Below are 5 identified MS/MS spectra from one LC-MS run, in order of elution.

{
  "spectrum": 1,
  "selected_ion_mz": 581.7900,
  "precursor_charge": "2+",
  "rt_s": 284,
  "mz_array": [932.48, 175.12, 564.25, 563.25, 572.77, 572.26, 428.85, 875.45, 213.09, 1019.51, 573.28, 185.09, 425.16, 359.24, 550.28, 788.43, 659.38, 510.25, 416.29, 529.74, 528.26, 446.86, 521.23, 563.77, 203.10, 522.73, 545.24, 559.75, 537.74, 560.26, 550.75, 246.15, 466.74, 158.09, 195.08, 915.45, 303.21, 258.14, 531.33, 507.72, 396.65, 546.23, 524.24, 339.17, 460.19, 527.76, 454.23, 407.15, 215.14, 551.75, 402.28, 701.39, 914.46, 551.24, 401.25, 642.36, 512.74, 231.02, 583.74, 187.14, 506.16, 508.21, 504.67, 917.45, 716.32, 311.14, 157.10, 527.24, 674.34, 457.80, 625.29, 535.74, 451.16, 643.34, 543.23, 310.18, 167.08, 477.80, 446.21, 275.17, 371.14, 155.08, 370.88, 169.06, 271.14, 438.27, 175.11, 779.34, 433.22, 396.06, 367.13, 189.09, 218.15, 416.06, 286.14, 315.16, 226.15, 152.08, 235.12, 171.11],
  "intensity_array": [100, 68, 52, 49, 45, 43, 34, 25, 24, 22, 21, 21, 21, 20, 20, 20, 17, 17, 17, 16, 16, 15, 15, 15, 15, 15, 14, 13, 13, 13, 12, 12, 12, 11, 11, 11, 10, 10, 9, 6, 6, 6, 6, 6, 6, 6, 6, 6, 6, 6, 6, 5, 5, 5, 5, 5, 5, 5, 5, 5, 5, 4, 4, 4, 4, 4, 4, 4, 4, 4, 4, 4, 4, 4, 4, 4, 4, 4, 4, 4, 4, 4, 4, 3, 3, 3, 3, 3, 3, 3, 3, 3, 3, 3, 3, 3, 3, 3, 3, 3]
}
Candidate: (+42.01)-TSGSEQEVKR (prob. 99%)
Modifications: acetylation on the N-terminus
Monoisotopic mass: 1161.5626 Da
Precursor mass error: +2.5 ppm
Order not fixed by the main ion series: none
Peaks accounted for: 158.09 -> y1-NH3; 175.12 -> y1; 203.10 -> a2; 213.09 -> b2-H2O; 303.21 -> y2; 402.28 -> y3; 466.74 -> y8 2+; 510.25 -> y9 2+; 531.33 -> y4; 573.28 -> precursor-NH3 2+; 642.36 -> y5-NH3; 659.38 -> y5; 788.43 -> y6; 875.45 -> y7; 914.46 -> y8-H2O; 915.45 -> y8-NH3; 932.48 -> y8; 1019.51 -> y9

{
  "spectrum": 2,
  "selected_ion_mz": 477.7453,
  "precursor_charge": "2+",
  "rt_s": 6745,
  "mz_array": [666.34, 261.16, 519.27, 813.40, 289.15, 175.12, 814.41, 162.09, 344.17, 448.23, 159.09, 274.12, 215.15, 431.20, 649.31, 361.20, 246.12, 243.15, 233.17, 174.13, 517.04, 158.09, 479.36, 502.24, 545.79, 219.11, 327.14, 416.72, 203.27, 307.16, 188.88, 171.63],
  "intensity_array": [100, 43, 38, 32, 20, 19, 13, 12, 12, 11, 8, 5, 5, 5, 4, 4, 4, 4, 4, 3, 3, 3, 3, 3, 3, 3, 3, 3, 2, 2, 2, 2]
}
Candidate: (+42.01)-VFFASWR (prob. 99%)
Modifications: acetylation on the N-terminus
Monoisotopic mass: 953.4759 Da
Precursor mass error: +0.1 ppm
Order not fixed by the main ion series: none
Peaks accounted for: 158.09 -> y1-NH3; 159.09 -> W immonium; 175.12 -> y1; 246.12 -> internal SW-CO; 261.16 -> a2; 274.12 -> internal SW; 289.15 -> b2; 344.17 -> y2-NH3; 361.20 -> y2; 431.20 -> y3-NH3; 448.23 -> y3; 502.24 -> y4-NH3; 519.27 -> y4; 649.31 -> y5-NH3; 666.34 -> y5; 813.40 -> y6

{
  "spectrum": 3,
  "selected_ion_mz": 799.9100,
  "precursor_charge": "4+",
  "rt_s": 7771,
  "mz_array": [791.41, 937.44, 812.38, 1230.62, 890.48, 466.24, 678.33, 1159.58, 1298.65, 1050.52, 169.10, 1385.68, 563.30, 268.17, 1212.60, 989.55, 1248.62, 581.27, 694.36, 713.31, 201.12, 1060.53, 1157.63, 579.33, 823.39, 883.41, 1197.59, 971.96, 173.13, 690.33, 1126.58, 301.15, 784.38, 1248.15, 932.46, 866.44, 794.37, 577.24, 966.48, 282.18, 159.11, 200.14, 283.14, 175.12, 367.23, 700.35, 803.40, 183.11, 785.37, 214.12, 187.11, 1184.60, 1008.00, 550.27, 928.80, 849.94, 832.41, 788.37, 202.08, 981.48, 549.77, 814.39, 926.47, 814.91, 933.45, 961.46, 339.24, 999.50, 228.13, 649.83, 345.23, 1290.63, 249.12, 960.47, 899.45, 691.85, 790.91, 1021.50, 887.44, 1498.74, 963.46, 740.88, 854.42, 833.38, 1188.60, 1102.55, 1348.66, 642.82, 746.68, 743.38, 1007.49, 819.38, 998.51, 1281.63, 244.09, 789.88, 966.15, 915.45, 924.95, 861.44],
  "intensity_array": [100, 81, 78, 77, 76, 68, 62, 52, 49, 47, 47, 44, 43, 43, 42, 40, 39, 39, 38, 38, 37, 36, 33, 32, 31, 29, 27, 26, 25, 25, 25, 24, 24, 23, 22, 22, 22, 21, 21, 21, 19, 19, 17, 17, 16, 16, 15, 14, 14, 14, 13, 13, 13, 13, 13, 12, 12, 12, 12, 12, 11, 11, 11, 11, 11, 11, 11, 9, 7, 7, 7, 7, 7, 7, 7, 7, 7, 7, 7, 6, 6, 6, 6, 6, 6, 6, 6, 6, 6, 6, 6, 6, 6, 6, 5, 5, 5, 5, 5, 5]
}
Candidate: LSVNSVTAGDYSRPLHISTFINELDSGFR selected as M+1 (prob. 85%)
Modifications: none
Monoisotopic mass: 3194.5996 Da
Order not fixed by the main ion series: L1-S2, N4-T7, G9-D10, Y11-H16, S26-F28
Peaks accounted for: 173.13 -> a2; 175.12 -> y1; 183.11 -> b2-H2O; 201.12 -> b2; 244.09 -> internal AGD; 282.18 -> b3-H2O; 283.14 -> internal SVN-H2O; 301.15 -> internal SVN; 466.24 -> y4; 581.27 -> y5; 649.83 -> y11 2+; 694.36 -> y6; 740.88 -> y13-H2O 2+; 823.39 -> y7; 832.41 -> y22 3+; 866.44 -> y15-NH3 2+; 926.47 -> b10-H2O; 937.44 -> y8; 966.15 -> y26 3+; 1050.52 -> y9; 1126.58 -> y19 2+; 1197.59 -> y10; 1212.60 -> y21 2+; 1281.63 -> y11-NH3; 1298.65 -> y11; 1385.68 -> y12; 1498.74 -> y13

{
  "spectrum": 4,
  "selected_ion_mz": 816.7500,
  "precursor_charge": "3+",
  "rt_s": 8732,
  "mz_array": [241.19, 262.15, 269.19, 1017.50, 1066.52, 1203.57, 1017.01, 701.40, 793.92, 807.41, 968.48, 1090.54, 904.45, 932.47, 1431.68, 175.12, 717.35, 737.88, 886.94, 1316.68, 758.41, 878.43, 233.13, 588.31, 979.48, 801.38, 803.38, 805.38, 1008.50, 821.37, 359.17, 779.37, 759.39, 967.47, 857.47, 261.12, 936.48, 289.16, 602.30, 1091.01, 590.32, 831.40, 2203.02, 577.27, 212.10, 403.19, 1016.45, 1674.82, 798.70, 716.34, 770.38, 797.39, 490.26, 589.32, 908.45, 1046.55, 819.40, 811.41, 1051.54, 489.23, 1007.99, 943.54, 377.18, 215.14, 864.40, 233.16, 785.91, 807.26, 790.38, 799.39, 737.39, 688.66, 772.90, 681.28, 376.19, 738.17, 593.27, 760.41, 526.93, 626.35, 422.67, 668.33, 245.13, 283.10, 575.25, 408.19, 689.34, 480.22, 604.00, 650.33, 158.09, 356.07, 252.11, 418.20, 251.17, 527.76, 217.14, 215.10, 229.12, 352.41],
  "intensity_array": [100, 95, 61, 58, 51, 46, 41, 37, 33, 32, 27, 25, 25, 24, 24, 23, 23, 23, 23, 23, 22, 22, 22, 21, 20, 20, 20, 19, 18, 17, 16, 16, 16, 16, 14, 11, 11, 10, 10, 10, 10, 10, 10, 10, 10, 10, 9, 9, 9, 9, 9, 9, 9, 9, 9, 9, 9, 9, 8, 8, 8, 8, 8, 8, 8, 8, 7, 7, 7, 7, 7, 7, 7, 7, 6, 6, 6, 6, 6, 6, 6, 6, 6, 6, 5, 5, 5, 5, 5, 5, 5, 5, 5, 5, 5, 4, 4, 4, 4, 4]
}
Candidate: (+42.01)-LIFPYVELDLHSYDLGIENR (prob. 99%)
Modifications: acetylation on the N-terminus
Monoisotopic mass: 2447.2373 Da
Precursor mass error: -3.7 ppm
Order not fixed by the main ion series: L1-I2, V6-E7, Y13-D14, G16-I17
Peaks accounted for: 158.09 -> y1-NH3; 175.12 -> y1; 229.12 -> internal VE; 233.13 -> internal PY-CO; 241.19 -> a2; 245.13 -> internal FP; 251.17 -> b2-H2O; 261.12 -> internal PY; 269.19 -> b2; 289.16 -> y2; 408.19 -> internal FPY; 418.20 -> y3; 489.23 -> internal PYVE; 588.31 -> y5; 602.30 -> y10 2+; 650.33 -> y11-NH3 2+; 701.40 -> y6; 716.34 -> y12 2+; 717.35 -> internal PYVELD; 772.90 -> y13 2+; 799.39 -> y7-NH3; 878.43 -> y15-NH3 2+; 886.94 -> y15 2+; 968.48 -> y16 2+; 979.48 -> y8; 1007.99 -> y17-H2O 2+; 1008.50 -> y17-NH3 2+; 1017.01 -> y17 2+; 1017.50 -> y17 2+ isotope; 1066.52 -> y9; 1090.54 -> y18 2+; 1203.57 -> y10; 1316.68 -> y11; 1431.68 -> y12

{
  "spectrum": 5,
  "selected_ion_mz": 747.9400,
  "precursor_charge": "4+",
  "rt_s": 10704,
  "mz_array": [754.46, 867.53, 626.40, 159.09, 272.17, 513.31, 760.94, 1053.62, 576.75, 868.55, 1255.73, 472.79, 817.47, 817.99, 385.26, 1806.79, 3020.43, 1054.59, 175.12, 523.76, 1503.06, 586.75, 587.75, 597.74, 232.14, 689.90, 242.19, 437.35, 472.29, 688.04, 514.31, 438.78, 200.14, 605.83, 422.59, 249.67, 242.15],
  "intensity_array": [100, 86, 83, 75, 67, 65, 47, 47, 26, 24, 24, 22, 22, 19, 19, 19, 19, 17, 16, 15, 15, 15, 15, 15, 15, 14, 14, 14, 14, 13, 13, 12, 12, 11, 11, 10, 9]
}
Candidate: LKPEIKDVIEQLNLVTTWLQLQIPR selected as M+1 (prob. 90%)
Modifications: none
Monoisotopic mass: 2986.7219 Da
Order not fixed by the main ion series: L1-K2, P3-N13
Peaks accounted for: 159.09 -> W immonium; 175.12 -> y1; 242.19 -> b2; 272.17 -> y2; 385.26 -> y3; 513.31 -> y4; 626.40 -> y5; 754.46 -> y6; 760.94 -> b13 2+; 817.47 -> b14 2+; 867.53 -> y7; 1053.62 -> y8; 1255.73 -> y10

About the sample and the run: Source species: Homo sapiens. Experimental condition: material: monocyte culture supernatant (secretome); method: SDS-PAGE in-gel digest, nanoLC-MS/MS Q Exactive HCD, label-free. Proteolytic enzyme: trypsin. Fragmentation mode: HCD.